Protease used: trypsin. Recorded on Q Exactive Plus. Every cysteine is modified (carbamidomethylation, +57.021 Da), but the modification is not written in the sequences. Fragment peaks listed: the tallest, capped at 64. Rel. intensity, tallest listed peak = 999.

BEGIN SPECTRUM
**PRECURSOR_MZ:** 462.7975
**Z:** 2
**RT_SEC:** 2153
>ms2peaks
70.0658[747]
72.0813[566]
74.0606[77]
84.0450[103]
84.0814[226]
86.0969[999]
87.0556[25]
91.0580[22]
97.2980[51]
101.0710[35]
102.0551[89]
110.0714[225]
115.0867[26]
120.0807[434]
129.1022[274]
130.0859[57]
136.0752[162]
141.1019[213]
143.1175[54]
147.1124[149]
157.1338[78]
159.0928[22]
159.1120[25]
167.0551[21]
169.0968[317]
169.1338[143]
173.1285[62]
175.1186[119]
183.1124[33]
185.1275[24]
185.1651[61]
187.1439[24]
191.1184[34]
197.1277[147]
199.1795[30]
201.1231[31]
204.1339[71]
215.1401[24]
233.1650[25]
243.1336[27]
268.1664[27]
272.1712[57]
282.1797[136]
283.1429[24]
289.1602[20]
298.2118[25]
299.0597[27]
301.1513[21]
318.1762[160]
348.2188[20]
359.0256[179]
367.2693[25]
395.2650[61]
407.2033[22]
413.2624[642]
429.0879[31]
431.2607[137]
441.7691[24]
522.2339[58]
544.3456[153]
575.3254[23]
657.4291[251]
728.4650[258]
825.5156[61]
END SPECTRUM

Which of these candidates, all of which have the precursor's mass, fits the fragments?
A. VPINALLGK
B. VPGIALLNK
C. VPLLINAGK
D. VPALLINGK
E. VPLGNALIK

VPALLINGK, choice D. Ion types: b and y; matched: 6 for A, 5 for B, 6 for C, 11 for D and 5 for E.

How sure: very strong
Annotation: 70.0658 imm P | 72.0813 imm V | 84.0814 imm K-17 | 86.0969 imm L/I | 87.0556 imm N | 129.1022 y1-18 | 130.0859 y1-17 | 141.1019 int. PA-28 | 147.1124 y1 | 157.1338 int. AL-28 | 169.0968 int. PA | 169.1338 a2 | 185.1275 int. AL | 197.1277 b2 | 204.1339 y2 | 268.1664 b3 | 282.1797 int. PAL | 298.2118 int. ALL | 301.1513 y3-17 | 318.1762 y3 | 395.2650 int. PALL | 413.2624 y8(2+) | 431.2607 y4 | 544.3456 y5 | 657.4291 y6 | 728.4650 y7 | 825.5156 y8